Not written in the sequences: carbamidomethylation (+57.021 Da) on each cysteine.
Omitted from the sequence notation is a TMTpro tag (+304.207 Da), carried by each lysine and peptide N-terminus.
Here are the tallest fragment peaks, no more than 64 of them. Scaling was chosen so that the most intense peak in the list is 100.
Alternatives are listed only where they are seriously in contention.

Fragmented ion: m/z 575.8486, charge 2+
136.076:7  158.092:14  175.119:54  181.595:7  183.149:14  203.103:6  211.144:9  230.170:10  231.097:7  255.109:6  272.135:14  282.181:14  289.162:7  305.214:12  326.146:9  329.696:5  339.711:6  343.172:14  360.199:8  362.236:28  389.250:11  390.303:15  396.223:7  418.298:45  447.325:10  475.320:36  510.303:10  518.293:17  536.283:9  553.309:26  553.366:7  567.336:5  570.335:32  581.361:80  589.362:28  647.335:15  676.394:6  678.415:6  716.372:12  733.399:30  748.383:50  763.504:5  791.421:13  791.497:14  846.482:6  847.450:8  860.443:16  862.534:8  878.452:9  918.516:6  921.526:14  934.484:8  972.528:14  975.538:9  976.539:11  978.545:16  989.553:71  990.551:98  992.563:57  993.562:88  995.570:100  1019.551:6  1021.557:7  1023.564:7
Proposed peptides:
1. LYPIANR | 0.99
Calculated monoisotopic mass: 1149.6831 Da
Explained intensity: 34%
Bonds covered: 6 of 6
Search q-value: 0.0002
Source protein: Cytochrome P450 3A11 (Cyp3a11, Q64459)
Residues: 367-373
Organism: Mus musculus
Observed mass: 1149.683 Da
Residues the ladder does not order: none
Annotation: 136.08 [immonium Y], 158.09 [y1-17], 175.12 [y1], 272.14 [y2-17], 282.18 [internal PIA], 289.16 [y2], 305.21 [tag ion], 343.17 [y3-17], 360.20 [y3], 390.30 [a1], 396.22 [internal PIAN], 418.30 [b1], 553.31 [y5-17], 553.37 [a2], 567.34 [precursor-17(2+)], 570.34 [y5], 581.36 [b2], 678.42 [b3], 716.37 [y6-17], 733.40 [y6], 763.50 [a4], 791.50 [b4], 862.53 [b5]

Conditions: Species of origin: Mus musculus. The sample: material: liver; mixed channels: liver from 8 mouse strains (129S1/SvImJ, A/J, C57BL/6J, CAST/EiJ, NOD/ShiLtJ, NZO/HlLtJ, PWK/PhJ, WSB/EiJ). Digestion was done with trypsin. Instrument and fragmentation method: Orbitrap Eclipse, HCD.